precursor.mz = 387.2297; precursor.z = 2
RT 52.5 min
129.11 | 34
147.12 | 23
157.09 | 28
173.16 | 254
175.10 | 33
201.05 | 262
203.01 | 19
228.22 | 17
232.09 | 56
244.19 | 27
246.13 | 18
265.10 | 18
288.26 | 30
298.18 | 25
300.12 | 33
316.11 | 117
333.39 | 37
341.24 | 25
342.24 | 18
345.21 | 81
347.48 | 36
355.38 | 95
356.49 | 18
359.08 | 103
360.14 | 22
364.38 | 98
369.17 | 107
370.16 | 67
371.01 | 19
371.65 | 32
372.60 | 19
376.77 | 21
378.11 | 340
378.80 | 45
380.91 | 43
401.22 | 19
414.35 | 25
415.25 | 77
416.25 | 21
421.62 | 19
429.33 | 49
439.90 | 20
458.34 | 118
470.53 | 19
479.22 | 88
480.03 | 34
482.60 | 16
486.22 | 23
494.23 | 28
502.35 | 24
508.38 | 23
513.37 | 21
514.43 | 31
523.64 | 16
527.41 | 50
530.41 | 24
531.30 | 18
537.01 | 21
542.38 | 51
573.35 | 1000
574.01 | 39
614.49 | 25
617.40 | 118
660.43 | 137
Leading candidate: ISDLLGR
Match confidence: about even
Alternatives: LSDILGR (about even)
Leucine and isoleucine cannot be told apart here.
What each peak is (best match):
- 175.10: y1
- 232.09: y2
- 345.21: y3
- 458.34: y4
- 573.35: y5
- 660.43: y6
- 201.05: b2
- 316.11: b3
- 429.33: b4
- 542.38: b5
- 157.09: y1-18
- 298.18: b3-18
- 173.16: a2
- 288.26: a3
- 378.11: p-18^2

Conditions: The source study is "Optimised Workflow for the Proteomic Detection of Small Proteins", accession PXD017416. Species sampled: Bacillus subtilis subsp. subtilis str. 168. Conditions of this sample: strain: 168 trp+; material: cells; extract: trypsin digest; method: LTQ Orbitrap Elite, CID. Protease: trypsin. Fragmentation method: CID. Fragment tolerance: 0.5 m/z.